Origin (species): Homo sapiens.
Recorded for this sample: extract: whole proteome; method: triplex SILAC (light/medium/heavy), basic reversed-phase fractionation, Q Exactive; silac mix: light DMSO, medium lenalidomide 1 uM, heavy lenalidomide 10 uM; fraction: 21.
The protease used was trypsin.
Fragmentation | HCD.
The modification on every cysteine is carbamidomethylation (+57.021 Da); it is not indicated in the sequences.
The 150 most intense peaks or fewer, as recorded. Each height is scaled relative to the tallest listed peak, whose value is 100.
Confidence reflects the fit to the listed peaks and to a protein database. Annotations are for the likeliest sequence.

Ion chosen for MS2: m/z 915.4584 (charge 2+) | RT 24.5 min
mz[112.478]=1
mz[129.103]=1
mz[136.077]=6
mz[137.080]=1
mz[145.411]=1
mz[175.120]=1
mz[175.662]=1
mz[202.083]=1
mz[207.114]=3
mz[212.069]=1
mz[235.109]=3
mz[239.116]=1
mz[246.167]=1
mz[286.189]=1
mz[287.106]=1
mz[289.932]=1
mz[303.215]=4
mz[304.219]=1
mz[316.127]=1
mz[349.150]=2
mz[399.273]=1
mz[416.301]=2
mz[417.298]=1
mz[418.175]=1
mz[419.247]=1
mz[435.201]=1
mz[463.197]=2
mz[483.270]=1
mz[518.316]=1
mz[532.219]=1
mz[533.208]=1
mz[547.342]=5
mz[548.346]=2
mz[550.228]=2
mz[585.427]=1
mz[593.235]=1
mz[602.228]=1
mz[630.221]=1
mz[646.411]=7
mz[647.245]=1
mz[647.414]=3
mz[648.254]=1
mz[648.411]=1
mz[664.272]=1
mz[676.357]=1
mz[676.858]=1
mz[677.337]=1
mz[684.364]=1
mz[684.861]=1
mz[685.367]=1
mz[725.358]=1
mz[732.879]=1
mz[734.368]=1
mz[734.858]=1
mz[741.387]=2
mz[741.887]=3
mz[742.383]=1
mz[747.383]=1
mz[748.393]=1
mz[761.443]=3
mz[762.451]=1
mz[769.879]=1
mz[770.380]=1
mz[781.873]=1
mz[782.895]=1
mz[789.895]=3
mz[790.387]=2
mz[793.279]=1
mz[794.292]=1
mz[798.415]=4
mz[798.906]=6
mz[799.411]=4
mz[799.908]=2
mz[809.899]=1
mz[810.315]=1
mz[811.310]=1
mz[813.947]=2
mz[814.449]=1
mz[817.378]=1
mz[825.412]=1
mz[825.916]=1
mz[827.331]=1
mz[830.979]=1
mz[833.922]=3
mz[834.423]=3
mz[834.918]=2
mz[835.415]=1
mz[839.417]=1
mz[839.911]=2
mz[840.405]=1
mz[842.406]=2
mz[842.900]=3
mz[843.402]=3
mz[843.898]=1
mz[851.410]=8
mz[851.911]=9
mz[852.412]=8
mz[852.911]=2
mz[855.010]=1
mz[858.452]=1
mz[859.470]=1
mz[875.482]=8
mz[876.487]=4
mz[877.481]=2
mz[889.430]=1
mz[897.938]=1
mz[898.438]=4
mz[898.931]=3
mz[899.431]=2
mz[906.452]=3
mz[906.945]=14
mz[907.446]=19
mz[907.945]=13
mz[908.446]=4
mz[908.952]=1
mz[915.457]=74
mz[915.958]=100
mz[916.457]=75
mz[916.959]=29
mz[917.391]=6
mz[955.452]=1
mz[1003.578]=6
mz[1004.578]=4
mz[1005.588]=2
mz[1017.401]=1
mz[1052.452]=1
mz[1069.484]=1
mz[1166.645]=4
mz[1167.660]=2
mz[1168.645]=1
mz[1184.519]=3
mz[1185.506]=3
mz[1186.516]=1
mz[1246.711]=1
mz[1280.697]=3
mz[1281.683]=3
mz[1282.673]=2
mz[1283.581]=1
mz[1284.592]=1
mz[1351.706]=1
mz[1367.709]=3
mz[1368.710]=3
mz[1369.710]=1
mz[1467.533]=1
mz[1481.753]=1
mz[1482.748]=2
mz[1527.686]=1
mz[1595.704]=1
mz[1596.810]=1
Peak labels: 915.96 (precursor^2 iso1), 916.46 (precursor^2 iso2), 915.46 (precursor^2), 916.96 (precursor^2 iso3), 907.45 (precursor-17^2 iso1), 906.95 (precursor-17^2), 907.95 (precursor-17^2 iso2), 875.48 (y7), 646.41 (y5), 1003.58 (y8), 136.08 (Y immonium), 547.34 (y4), 303.22 (y2), 798.42 (y13^2), 1166.65 (y9), 908.45 (precursor-17^2 iso3), 1004.58 (y8 iso1), 876.49 (y7 iso1), 1280.70 (y10), 834.42 (y14^2 iso1), 207.11 (a2), 842.90 (b14^2 iso1), 843.40 (b14^2 iso2), 833.92 (y14^2), 235.11 (b2), 761.44 (y6), 1367.71 (y11), 1368.71 (y11 iso1), 789.90 (y13-17^2), 647.41 (y5 iso1), 741.89 (y12^2 iso1), 1184.52 (b10), 906.45 (precursor-18^2), 349.15 (b3), 842.41 (b14^2), 416.30 (y3), 834.92 (y14^2 iso2), 463.20 (b4), 548.35 (y4 iso1), 741.39 (y12^2), 1005.59 (y8 iso2), 550.23 (b5), 1482.75 (y12 iso1), 843.90 (b14^2 iso3), 825.41 (y14-17^2), 684.36 (y11^2), 129.10 (y1-18), 647.25 (b6-17), 1481.75 (y12), 810.32 (b7-17), 835.42 (y14^2 iso3), 664.27 (b6), 858.45 (y7-17), 1369.71 (y11 iso2), 1283.58 (b11), 1284.59 (b11 iso1), 732.88 (y12-17^2), 825.92 (y14-17^2 iso1), 827.33 (b7), 742.38 (y12^2 iso2), 1069.48 (b9), 435.20 (a4), 304.22 (y2 iso1), 1527.69 (b13), 533.21 (b5-17), 1052.45 (b9-17), 762.45 (y6 iso1), 286.19 (y2-17), 532.22 (b5-18), 684.86 (y11^2 iso1), 685.37 (y11^2 iso2), 316.13 (internal NNS), 955.45 (b8), 399.27 (y3-17), 137.08 (Y immonium iso1), 202.08 (internal NS)
Best match: YANNSNYKNDVMIRK - firm
Modified residues: none
Calculated mass: 1828.8890 Da
Explained intensity: 82%
Cleavages seen: 14 of 14
Neutral mass: 1828.902 Da